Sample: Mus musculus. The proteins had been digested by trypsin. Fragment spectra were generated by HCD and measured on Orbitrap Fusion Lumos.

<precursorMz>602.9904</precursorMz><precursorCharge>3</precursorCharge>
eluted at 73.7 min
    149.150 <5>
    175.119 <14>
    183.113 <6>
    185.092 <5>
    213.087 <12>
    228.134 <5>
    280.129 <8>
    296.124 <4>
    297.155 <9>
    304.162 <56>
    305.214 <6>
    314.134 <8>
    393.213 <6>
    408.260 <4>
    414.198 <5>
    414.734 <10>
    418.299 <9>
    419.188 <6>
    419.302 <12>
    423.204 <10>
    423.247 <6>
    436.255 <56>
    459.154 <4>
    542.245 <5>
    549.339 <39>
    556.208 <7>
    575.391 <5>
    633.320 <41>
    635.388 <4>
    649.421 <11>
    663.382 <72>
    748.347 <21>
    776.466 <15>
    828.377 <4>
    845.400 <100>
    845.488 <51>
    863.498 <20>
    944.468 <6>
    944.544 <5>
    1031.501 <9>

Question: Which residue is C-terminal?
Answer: The residue is arginine (R).

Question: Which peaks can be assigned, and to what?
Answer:
175.119 y1
185.092 internal PD-CO
213.087 internal PD
228.134 internal IN
296.124 internal PDT-H2O
304.162 y2
305.214 whole tag
314.134 internal PDT
408.260 a1
414.198 y7-H2O^2
419.188 y3
423.204 y7^2
436.255 b1
542.245 internal PDTID
549.339 b2
633.320 y5
635.388 a3
663.382 b3
748.347 y6
776.466 b4
828.377 y7-NH3
845.400 y7
845.488 b5-H2O
863.498 b5
944.468 y8
1031.501 y9

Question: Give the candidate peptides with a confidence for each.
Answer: [TMTpro]-MINLSVPDTIDER [almost certain]